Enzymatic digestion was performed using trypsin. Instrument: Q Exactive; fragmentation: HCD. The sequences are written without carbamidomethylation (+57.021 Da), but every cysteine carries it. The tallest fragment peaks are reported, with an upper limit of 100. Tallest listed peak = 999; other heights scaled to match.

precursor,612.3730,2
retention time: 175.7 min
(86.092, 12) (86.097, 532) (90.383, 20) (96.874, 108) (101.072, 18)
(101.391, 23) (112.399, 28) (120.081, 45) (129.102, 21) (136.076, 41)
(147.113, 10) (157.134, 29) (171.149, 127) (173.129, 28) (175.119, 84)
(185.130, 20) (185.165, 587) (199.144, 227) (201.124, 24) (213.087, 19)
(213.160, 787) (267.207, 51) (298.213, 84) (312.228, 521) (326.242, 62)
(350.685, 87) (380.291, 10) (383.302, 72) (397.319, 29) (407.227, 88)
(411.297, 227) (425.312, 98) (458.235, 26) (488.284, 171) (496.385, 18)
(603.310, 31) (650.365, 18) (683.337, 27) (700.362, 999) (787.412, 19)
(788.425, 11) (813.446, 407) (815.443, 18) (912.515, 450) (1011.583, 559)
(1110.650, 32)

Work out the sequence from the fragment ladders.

With a charge of 2+, the precursor at m/z 612.3730 amounts to 1222.731 Da as a neutral molecule.

y-ion ladder, read starting at the C-terminus, from H2O plus a proton (19.018):
y1 175.119: +156.101 = R
y? 488.284: +313.165 = a gap (residues unknown)
y? 603.310: +115.026 = D
y? 700.362: +97.052 = P
y? 813.446: +113.084 = L/I
y? 912.515: +99.069 = V
y? 1011.583: +99.068 = V
y? 1110.650: +99.067 = V
Intact peptide (MH+) less the final y ion: 113.09 = L/I

Beginning at a proton (1.007), read the b ions from the N-terminus:
b2 213.160: +212.153 = a gap, perhaps L/I + V
b3 312.228: +99.068 = V
b4 411.297: +99.069 = V

Together the steps give LVVVLPD[gap 313.165]R, with each open stretch written as its mass. Each L may be isoleucine.

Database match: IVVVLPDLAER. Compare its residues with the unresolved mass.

Gap 313.165 -> LAE (313.164)
The peptide's calculated mass is 1222.729 Da.

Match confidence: very strong, 99%
Fragment ions: [(175.119, "y(1)+ +R"), (488.284, "y(4)+ +LAE"), (603.310, "y(5)+ +D"), (700.362, "y(6)+ +P"), (350.685, "y(6)++"), (813.446, "y(7)+ +L"), (407.227, "y(7)++"), (912.515, "y(8)+ +V"), (1011.583, "y(9)+ +V"), (1110.650, "y(10)+ +V"), (213.160, "b(2)+ +IV"), (312.228, "b(3)+ +V"), (411.297, "b(4)+ +V"), (683.337, "y(6)-NH3+"), (185.165, "a(2)+"), (383.302, "a(4)+"), (157.134, "internal LA-CO"), (171.149, "internal VV-CO"), (185.130, "internal LA"), (199.144, "internal VV"), (213.087, "internal PD"), (298.213, "internal VVV"), (86.097, "Imm-L/I")]